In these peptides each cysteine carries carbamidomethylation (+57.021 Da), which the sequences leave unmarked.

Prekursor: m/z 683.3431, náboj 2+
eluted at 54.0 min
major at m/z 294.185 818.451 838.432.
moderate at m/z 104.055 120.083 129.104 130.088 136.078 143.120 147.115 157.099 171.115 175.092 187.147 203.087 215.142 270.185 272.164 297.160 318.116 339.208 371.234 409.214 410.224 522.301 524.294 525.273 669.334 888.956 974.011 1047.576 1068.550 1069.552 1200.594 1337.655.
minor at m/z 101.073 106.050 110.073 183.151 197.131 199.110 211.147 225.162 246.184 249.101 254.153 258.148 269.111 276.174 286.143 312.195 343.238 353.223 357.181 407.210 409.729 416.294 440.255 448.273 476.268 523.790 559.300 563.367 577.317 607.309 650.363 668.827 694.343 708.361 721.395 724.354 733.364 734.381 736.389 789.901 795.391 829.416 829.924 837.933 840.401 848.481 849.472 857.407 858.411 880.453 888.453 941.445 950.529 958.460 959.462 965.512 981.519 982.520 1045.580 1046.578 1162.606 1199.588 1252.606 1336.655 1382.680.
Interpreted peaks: y1 +K = 147.115, y2 +V = 246.184, y4 +AV = 416.294, y5 +F = 563.367, y11 = 1252.606, b2 +LG = 171.115, b3 +D = 286.143, y1-H2O = 129.104, y1-NH3 = 130.088, a2 = 143.120, a3 = 258.148, immonium F = 120.083
Assignment: LGDDCELFAVVK
Confidence: 0.90
Modified residues: only the fixed ones; Monoisotopic mass: 1364.6646 Da; Share of listed intensity explained: 13%; Bonds covered: 7 of 11; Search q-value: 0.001; Source protein: Alanine racemase (CKN69_09010, A0A7Z8CZR9); Stretches of unproven order: D4-L7, A9-V10

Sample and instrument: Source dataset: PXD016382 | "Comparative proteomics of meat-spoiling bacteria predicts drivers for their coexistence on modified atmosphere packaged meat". Sample details: material: bacterial cells; medium: meat simulation medium; time: exponential growth phase. Protease for the digest: trypsin. Measured on Q Exactive HF-X (HCD).